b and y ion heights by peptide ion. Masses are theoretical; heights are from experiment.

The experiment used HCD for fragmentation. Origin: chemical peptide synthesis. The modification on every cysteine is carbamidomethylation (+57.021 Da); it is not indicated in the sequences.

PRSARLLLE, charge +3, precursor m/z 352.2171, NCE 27
mass_to_charge: 148.060; height: 30; ion: y1 | mass_to_charge: 261.145; height: 3; ion: y2 | mass_to_charge: 284.669; height: 11; ion: b5 2+ | mass_to_charge: 341.211; height: 17; ion: b6 2+ | mass_to_charge: 397.753; height: 100; ion: b7 2+ | mass_to_charge: 454.295; height: 60; ion: b8 2+ | mass_to_charge: 794.500; height: 3; ion: b7

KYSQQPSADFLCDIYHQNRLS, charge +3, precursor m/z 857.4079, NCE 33
mass_to_charge: 106.050; height: 4; ion: y1 | mass_to_charge: 110.071; height: 24; ion: H immonium | mass_to_charge: 219.134; height: 3; ion: y2 | mass_to_charge: 292.166; height: 21; ion: b2 | mass_to_charge: 375.235; height: 12; ion: y3 | mass_to_charge: 377.701; height: 44; ion: y6 2+ | mass_to_charge: 379.198; height: 6; ion: b3 | mass_to_charge: 410.203; height: 8; ion: b7 2+
mass_to_charge: 459.233; height: 18; ion: y7 2+ | mass_to_charge: 489.278; height: 38; ion: y4 | mass_to_charge: 503.235; height: 6; ion: b9 2+ | mass_to_charge: 507.256; height: 12; ion: b4 | mass_to_charge: 515.775; height: 12; ion: y8 2+ | mass_to_charge: 573.289; height: 8; ion: y9 2+ | mass_to_charge: 617.337; height: 74; ion: y5 | mass_to_charge: 635.315; height: 33; ion: b5
mass_to_charge: 653.304; height: 15; ion: y10 2+ | mass_to_charge: 709.846; height: 10; ion: y11 2+ | mass_to_charge: 732.367; height: 6; ion: b6 | mass_to_charge: 754.395; height: 100; ion: y6 | mass_to_charge: 783.380; height: 17; ion: y12 2+ | mass_to_charge: 819.400; height: 4; ion: b7 | mass_to_charge: 840.894; height: 7; ion: y13 2+ | mass_to_charge: 876.412; height: 11; ion: y14 2+
mass_to_charge: 890.437; height: 6; ion: b8 | mass_to_charge: 917.459; height: 90; ion: y7 | mass_to_charge: 919.928; height: 10; ion: y15 2+ | mass_to_charge: 968.455; height: 69; ion: y16 2+ | mass_to_charge: 1005.464; height: 35; ion: b9 | mass_to_charge: 1030.543; height: 35; ion: y8 | mass_to_charge: 1145.570; height: 31; ion: y9 | mass_to_charge: 1152.532; height: 21; ion: b10
mass_to_charge: 1265.616; height: 7; ion: b11 | mass_to_charge: 1305.600; height: 39; ion: y10 | mass_to_charge: 1418.685; height: 8; ion: y11

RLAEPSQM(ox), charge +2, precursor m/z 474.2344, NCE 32
mass_to_charge: 166.053; height: 58; ion: y1 | mass_to_charge: 270.192; height: 3; ion: b2 | mass_to_charge: 294.112; height: 6; ion: y2 | mass_to_charge: 341.230; height: 13; ion: b3 | mass_to_charge: 381.144; height: 3; ion: y3 | mass_to_charge: 470.272; height: 100; ion: b4 | mass_to_charge: 478.197; height: 10; ion: y4 | mass_to_charge: 567.325; height: 8; ion: b5
mass_to_charge: 654.357; height: 30; ion: b6 | mass_to_charge: 782.416; height: 38; ion: b7

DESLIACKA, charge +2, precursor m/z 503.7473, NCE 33
mass_to_charge: 218.150; height: 51; ion: y2 | mass_to_charge: 245.077; height: 100; ion: b2 | mass_to_charge: 281.655; height: 4; ion: y5 2+ | mass_to_charge: 332.109; height: 54; ion: b3 | mass_to_charge: 378.181; height: 54; ion: y3 | mass_to_charge: 445.193; height: 9; ion: b4 | mass_to_charge: 449.218; height: 83; ion: y4 | mass_to_charge: 558.277; height: 2; ion: b5
mass_to_charge: 562.302; height: 64; ion: y5 | mass_to_charge: 675.386; height: 17; ion: y6 | mass_to_charge: 762.418; height: 40; ion: y7

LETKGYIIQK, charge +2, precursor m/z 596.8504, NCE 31
mass_to_charge: 147.113; height: 36; ion: y1 | mass_to_charge: 243.134; height: 65; ion: b2 | mass_to_charge: 275.171; height: 32; ion: y2 | mass_to_charge: 344.182; height: 8; ion: b3 | mass_to_charge: 388.255; height: 27; ion: y3 | mass_to_charge: 425.263; height: 11; ion: y7 2+ | mass_to_charge: 472.277; height: 3; ion: b4 | mass_to_charge: 475.787; height: 67; ion: y8 2+
mass_to_charge: 501.340; height: 11; ion: y4 | mass_to_charge: 529.298; height: 5; ion: b5 | mass_to_charge: 540.308; height: 17; ion: y9 2+ | mass_to_charge: 664.403; height: 13; ion: y5 | mass_to_charge: 692.361; height: 21; ion: b6 | mass_to_charge: 721.424; height: 100; ion: y6 | mass_to_charge: 805.445; height: 53; ion: b7 | mass_to_charge: 849.519; height: 27; ion: y7
mass_to_charge: 918.529; height: 27; ion: b8 | mass_to_charge: 950.567; height: 64; ion: y8 | mass_to_charge: 1046.588; height: 8; ion: b9 | mass_to_charge: 1079.609; height: 10; ion: y9

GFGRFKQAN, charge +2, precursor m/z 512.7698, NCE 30
mass_to_charge: 133.061; height: 35; ion: y1 | mass_to_charge: 204.098; height: 30; ion: y2 | mass_to_charge: 205.097; height: 14; ion: b2 | mass_to_charge: 332.156; height: 10; ion: y3 | mass_to_charge: 410.725; height: 7; ion: y7 2+ | mass_to_charge: 411.224; height: 62; ion: b7 2+ | mass_to_charge: 418.220; height: 13; ion: b4 | mass_to_charge: 446.743; height: 100; ion: b8 2+
mass_to_charge: 460.251; height: 5; ion: y4 | mass_to_charge: 565.288; height: 8; ion: b5 | mass_to_charge: 693.383; height: 60; ion: b6 | mass_to_charge: 820.442; height: 20; ion: y7 | mass_to_charge: 821.442; height: 38; ion: b7 | mass_to_charge: 892.479; height: 9; ion: b8

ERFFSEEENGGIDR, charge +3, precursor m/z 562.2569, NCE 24
mass_to_charge: 175.119; height: 9; ion: y1 | mass_to_charge: 286.151; height: 4; ion: b2 | mass_to_charge: 290.146; height: 30; ion: y2 | mass_to_charge: 316.162; height: 16; ion: y6 2+ | mass_to_charge: 380.683; height: 10; ion: y7 2+ | mass_to_charge: 398.685; height: 3; ion: b6 2+ | mass_to_charge: 403.230; height: 15; ion: y3 | mass_to_charge: 433.219; height: 3; ion: b3
mass_to_charge: 445.204; height: 9; ion: y8 2+ | mass_to_charge: 460.251; height: 34; ion: y4 | mass_to_charge: 463.206; height: 15; ion: b7 2+ | mass_to_charge: 517.273; height: 100; ion: y5 | mass_to_charge: 527.727; height: 10; ion: b8 2+ | mass_to_charge: 580.288; height: 41; ion: b4 | mass_to_charge: 584.749; height: 3; ion: b9 2+ | mass_to_charge: 613.260; height: 16; ion: b10 2+
mass_to_charge: 631.316; height: 84; ion: y6 | mass_to_charge: 667.320; height: 31; ion: b5 | mass_to_charge: 760.358; height: 33; ion: y7 | mass_to_charge: 778.360; height: 19; ion: y13 2+ | mass_to_charge: 796.362; height: 74; ion: b6 | mass_to_charge: 889.401; height: 13; ion: y8 | mass_to_charge: 925.405; height: 61; ion: b7 | mass_to_charge: 1054.448; height: 31; ion: b8

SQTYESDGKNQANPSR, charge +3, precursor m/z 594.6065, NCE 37
mass_to_charge: 175.119; height: 23; ion: y1 | mass_to_charge: 180.106; height: 1; ion: y3 2+ | mass_to_charge: 216.098; height: 100; ion: b2 | mass_to_charge: 237.127; height: 91; ion: y4 2+ | mass_to_charge: 262.151; height: 22; ion: y2 | mass_to_charge: 317.146; height: 24; ion: b3 | mass_to_charge: 359.204; height: 88; ion: y3 | mass_to_charge: 457.744; height: 6; ion: y8 2+
mass_to_charge: 473.247; height: 50; ion: y4 | mass_to_charge: 480.209; height: 1; ion: b4 | mass_to_charge: 486.254; height: 26; ion: y9 2+ | mass_to_charge: 543.768; height: 13; ion: y10 2+ | mass_to_charge: 544.284; height: 65; ion: y5 | mass_to_charge: 587.284; height: 35; ion: y11 2+ | mass_to_charge: 651.805; height: 26; ion: y12 2+ | mass_to_charge: 672.342; height: 50; ion: y6
mass_to_charge: 733.337; height: 20; ion: y13 2+ | mass_to_charge: 783.861; height: 20; ion: y14 2+ | mass_to_charge: 786.385; height: 83; ion: y7 | mass_to_charge: 914.480; height: 8; ion: y8 | mass_to_charge: 971.502; height: 29; ion: y9 | mass_to_charge: 1086.529; height: 13; ion: y10 | mass_to_charge: 1173.561; height: 27; ion: y11 | mass_to_charge: 1302.603; height: 14; ion: y12

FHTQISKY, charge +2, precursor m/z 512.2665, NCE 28
mass_to_charge: 182.081; height: 18; ion: y1 | mass_to_charge: 285.135; height: 100; ion: b2 | mass_to_charge: 310.176; height: 21; ion: y2 | mass_to_charge: 386.182; height: 13; ion: b3 | mass_to_charge: 397.208; height: 18; ion: y3 | mass_to_charge: 421.730; height: 11; ion: b7 2+ | mass_to_charge: 438.732; height: 55; ion: y7 2+ | mass_to_charge: 510.292; height: 8; ion: y4
mass_to_charge: 514.241; height: 13; ion: b4 | mass_to_charge: 627.325; height: 26; ion: b5 | mass_to_charge: 638.351; height: 11; ion: y5 | mass_to_charge: 714.357; height: 29; ion: b6 | mass_to_charge: 739.398; height: 71; ion: y6 | mass_to_charge: 842.452; height: 8; ion: b7 | mass_to_charge: 876.457; height: 3; ion: y7

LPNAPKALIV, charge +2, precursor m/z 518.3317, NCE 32
mass_to_charge: 118.086; height: 34; ion: y1 | mass_to_charge: 211.144; height: 20; ion: b2 | mass_to_charge: 231.170; height: 35; ion: y2 | mass_to_charge: 311.190; height: 4; ion: b6 2+ | mass_to_charge: 325.187; height: 12; ion: b3 | mass_to_charge: 346.708; height: 27; ion: b7 2+ | mass_to_charge: 396.224; height: 26; ion: b4 | mass_to_charge: 403.250; height: 49; ion: b8 2+
mass_to_charge: 459.792; height: 6; ion: b9 2+ | mass_to_charge: 461.790; height: 75; ion: y9 2+ | mass_to_charge: 493.277; height: 1; ion: b5 | mass_to_charge: 543.386; height: 2; ion: y5 | mass_to_charge: 621.372; height: 12; ion: b6 | mass_to_charge: 640.439; height: 42; ion: y6 | mass_to_charge: 692.409; height: 53; ion: b7 | mass_to_charge: 711.476; height: 17; ion: y7
mass_to_charge: 805.493; height: 100; ion: b8 | mass_to_charge: 825.519; height: 24; ion: y8 | mass_to_charge: 918.577; height: 19; ion: b9 | mass_to_charge: 922.572; height: 9; ion: y9

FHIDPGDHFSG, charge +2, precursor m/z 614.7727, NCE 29
mass_to_charge: 163.071; height: 2; ion: y2 | mass_to_charge: 285.135; height: 100; ion: b2 | mass_to_charge: 310.140; height: 4; ion: y3 | mass_to_charge: 398.219; height: 25; ion: b3 | mass_to_charge: 447.199; height: 7; ion: y4 | mass_to_charge: 460.206; height: 40; ion: b8 2+ | mass_to_charge: 513.246; height: 31; ion: b4 | mass_to_charge: 533.741; height: 13; ion: b9 2+
mass_to_charge: 541.239; height: 24; ion: y10 2+ | mass_to_charge: 562.226; height: 1; ion: y5 | mass_to_charge: 577.257; height: 8; ion: b10 2+ | mass_to_charge: 619.247; height: 2; ion: y6 | mass_to_charge: 716.300; height: 68; ion: y7 | mass_to_charge: 782.347; height: 18; ion: b7 | mass_to_charge: 831.327; height: 16; ion: y8 | mass_to_charge: 919.406; height: 8; ion: b8
mass_to_charge: 944.411; height: 23; ion: y9

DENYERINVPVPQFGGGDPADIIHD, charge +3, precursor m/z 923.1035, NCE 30
mass_to_charge: 134.045; height: 2; ion: y1 | mass_to_charge: 245.077; height: 9; ion: b2 | mass_to_charge: 271.104; height: 64; ion: y2 | mass_to_charge: 359.120; height: 4; ion: b3 | mass_to_charge: 384.188; height: 18; ion: y3 | mass_to_charge: 390.698; height: 4; ion: y7 2+ | mass_to_charge: 497.272; height: 12; ion: y4 | mass_to_charge: 517.731; height: 8; ion: b8 2+
mass_to_charge: 522.183; height: 1; ion: b4 | mass_to_charge: 533.744; height: 1; ion: y11 2+ | mass_to_charge: 567.265; height: 14; ion: b9 2+ | mass_to_charge: 607.278; height: 7; ion: y12 2+ | mass_to_charge: 612.299; height: 6; ion: y5 | mass_to_charge: 615.791; height: 16; ion: b10 2+ | mass_to_charge: 665.325; height: 3; ion: b11 2+ | mass_to_charge: 671.307; height: 3; ion: y13 2+
mass_to_charge: 713.852; height: 2; ion: b12 2+ | mass_to_charge: 719.833; height: 96; ion: y14 2+ | mass_to_charge: 780.389; height: 71; ion: y7 | mass_to_charge: 807.327; height: 7; ion: b6 | mass_to_charge: 817.894; height: 4; ion: y16 2+ | mass_to_charge: 851.415; height: 2; ion: b14 2+ | mass_to_charge: 867.428; height: 2; ion: y17 2+ | mass_to_charge: 895.416; height: 5; ion: y8
mass_to_charge: 920.411; height: 5; ion: b7 | mass_to_charge: 952.437; height: 6; ion: y9 | mass_to_charge: 1009.458; height: 14; ion: y10 | mass_to_charge: 1034.454; height: 22; ion: b8 | mass_to_charge: 1066.480; height: 32; ion: y11 | mass_to_charge: 1133.522; height: 56; ion: b9 | mass_to_charge: 1213.548; height: 39; ion: y12 | mass_to_charge: 1230.575; height: 4; ion: b10
mass_to_charge: 1329.643; height: 100; ion: b11 | mass_to_charge: 1341.607; height: 2; ion: y13 | mass_to_charge: 1438.660; height: 25; ion: y14 | mass_to_charge: 1554.755; height: 2; ion: b13 | mass_to_charge: 1634.781; height: 2; ion: y16

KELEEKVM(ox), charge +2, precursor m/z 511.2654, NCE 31
mass_to_charge: 166.053; height: 51; ion: y1 | mass_to_charge: 258.145; height: 27; ion: b2 | mass_to_charge: 265.122; height: 22; ion: y2 | mass_to_charge: 371.229; height: 6; ion: b3 | mass_to_charge: 393.217; height: 24; ion: y3 | mass_to_charge: 428.742; height: 6; ion: b7 2+ | mass_to_charge: 500.271; height: 21; ion: b4 | mass_to_charge: 522.259; height: 34; ion: y4
mass_to_charge: 629.314; height: 16; ion: b5 | mass_to_charge: 651.302; height: 43; ion: y5 | mass_to_charge: 757.409; height: 24; ion: b6 | mass_to_charge: 764.386; height: 100; ion: y6 | mass_to_charge: 856.477; height: 16; ion: b7 | mass_to_charge: 893.428; height: 78; ion: y7